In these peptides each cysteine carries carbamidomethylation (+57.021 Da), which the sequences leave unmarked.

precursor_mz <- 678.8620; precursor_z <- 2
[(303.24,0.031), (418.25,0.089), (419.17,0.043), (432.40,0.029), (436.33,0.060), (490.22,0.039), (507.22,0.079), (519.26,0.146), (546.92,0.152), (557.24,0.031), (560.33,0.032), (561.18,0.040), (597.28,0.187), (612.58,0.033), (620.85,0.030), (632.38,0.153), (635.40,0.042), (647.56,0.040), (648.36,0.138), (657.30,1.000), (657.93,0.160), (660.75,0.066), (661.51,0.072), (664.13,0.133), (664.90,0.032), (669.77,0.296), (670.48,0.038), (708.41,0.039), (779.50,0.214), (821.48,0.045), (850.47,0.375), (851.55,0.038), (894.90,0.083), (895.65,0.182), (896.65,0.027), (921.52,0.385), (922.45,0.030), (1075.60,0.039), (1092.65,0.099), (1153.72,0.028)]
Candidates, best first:
- YTK[Carbamyl]AAFLSEVGK: highly likely
Mods: carbamylation on K3
Chemical formula: C62H97N15O19
Monoisotopic mass: 1355.7085 Da
Precursor error: +0.7 ppm
Intensity explained: 51%
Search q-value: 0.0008
Observed mass: 1355.709 Da
Stretches of unproven order: Y1-T2, G11-K12
What each peak is:
[(303.24,0.031) [y3], (418.25,0.089) [b3-H2O], (419.17,0.043) [n/a], (432.40,0.029) [y4], (436.33,0.060) [b3], (490.22,0.039) [b4-NH3], (507.22,0.079) [b4], (519.26,0.146) [y5], (546.92,0.152) [y10(2+)], (557.24,0.031) [n/a], (560.33,0.032) [b5-H2O], (561.18,0.040) [b5-NH3], (597.28,0.187) [n/a], (612.58,0.033) [n/a], (620.85,0.030) [n/a], (632.38,0.153) [y6], (635.40,0.042) [n/a], (647.56,0.040) [n/a], (648.36,0.138) [n/a], (657.30,1.000) [n/a], (657.93,0.160) [n/a], (660.75,0.066) [n/a], (661.51,0.072) [n/a], (664.13,0.133) [n/a], (664.90,0.032) [n/a], (669.77,0.296) [prec-H2O(2+)], (670.48,0.038) [n/a], (708.41,0.039) [b6-NH3], (779.50,0.214) [y7], (821.48,0.045) [b7-NH3], (850.47,0.375) [y8], (851.55,0.038) [y8 isotope], (894.90,0.083) [n/a], (895.65,0.182) [n/a], (896.65,0.027) [n/a], (921.52,0.385) [y9], (922.45,0.030) [y9 isotope], (1075.60,0.039) [y10-NH3], (1092.65,0.099) [y10], (1153.72,0.028) [b10]]

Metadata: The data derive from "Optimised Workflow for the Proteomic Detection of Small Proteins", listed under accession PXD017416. organism=Bacillus subtilis subsp. subtilis str. 168. Digestion of the proteins employed trypsin. Peptide fragmentation: CID. Fragment masses are of low resolution, good to about 0.5 m/z.